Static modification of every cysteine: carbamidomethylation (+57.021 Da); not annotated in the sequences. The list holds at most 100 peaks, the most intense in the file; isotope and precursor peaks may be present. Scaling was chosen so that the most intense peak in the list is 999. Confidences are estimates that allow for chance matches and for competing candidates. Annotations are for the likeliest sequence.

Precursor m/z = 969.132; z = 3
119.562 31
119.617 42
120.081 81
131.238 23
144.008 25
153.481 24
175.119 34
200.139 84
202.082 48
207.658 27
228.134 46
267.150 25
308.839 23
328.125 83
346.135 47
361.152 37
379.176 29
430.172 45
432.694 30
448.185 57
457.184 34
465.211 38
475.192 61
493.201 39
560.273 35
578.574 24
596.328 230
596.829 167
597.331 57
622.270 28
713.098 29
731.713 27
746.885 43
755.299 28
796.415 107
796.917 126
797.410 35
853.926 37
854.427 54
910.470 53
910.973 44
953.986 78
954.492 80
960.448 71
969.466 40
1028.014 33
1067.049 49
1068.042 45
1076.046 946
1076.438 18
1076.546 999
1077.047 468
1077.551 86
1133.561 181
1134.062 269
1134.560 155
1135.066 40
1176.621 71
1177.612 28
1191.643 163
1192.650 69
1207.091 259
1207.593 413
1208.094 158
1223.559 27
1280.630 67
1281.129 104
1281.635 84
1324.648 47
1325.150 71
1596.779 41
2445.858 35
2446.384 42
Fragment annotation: 175.119 = y1 +R, 1191.643 = y10, 596.328 = y10++, 746.885 = y12++ +WD, 796.415 = y13++ +V, 853.926 = y14++ +D, 910.470 = y15++ +L, 953.986 = y16++ +S, 1076.046 = y18++ +PF, 1133.561 = y19++ +D, 1207.091 = y20++ +F, 1280.630 = y21++ +F, 346.135 = b4, 493.201 = b5 +F, 755.299 = b7 +FD, 1067.049 = y18-H2O++, 328.125 = b4-H2O, 475.192 = b5-H2O, 465.211 = a5, 202.082 = internal SN, 560.273 = internal PFSLD, 120.081 = immonium F, 596.829 = y10++ isotope, 597.331 = y10++ 2nd isotope, 796.917 = y13++ isotope, 854.427 = y14++ isotope, 910.973 = y15++ isotope, 954.492 = y16++ isotope, 1076.546 = y18++ isotope, 1077.047 = y18++ 2nd isotope, 1077.551 = y18++ 3rd isotope, 1134.062 = y19++ isotope, 1134.560 = y19++ 2nd isotope, 1135.066 = y19++ 3rd isotope, 1192.650 = y10 isotope, 1207.593 = y20++ isotope, 1208.094 = y20++ 2nd isotope, 1281.129 = y21++ isotope, 1281.635 = y21++ 2nd isotope
Candidate: GSNSFFDPFSLDVWDPLREFSSLSR (0.90)
Chemical formula: C133H189N33O41
Bond coverage: 11 of 24
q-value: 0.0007
Precursor neutral mass: 2904.374 Da
Order taken from the database: G1-S4, P8-F9, W14-D15, P16-S24

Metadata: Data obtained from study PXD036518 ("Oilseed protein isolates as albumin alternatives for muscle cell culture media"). Recorded for this sample: organism: Brassica napus; material: rapeseed protein isolate; extract: alkaline extraction, acid precipitation, soluble at pH 7.2, ultrafiltration 3 kDa. The proteins had been digested by trypsin. Setup: Orbitrap Exploris 480, HCD.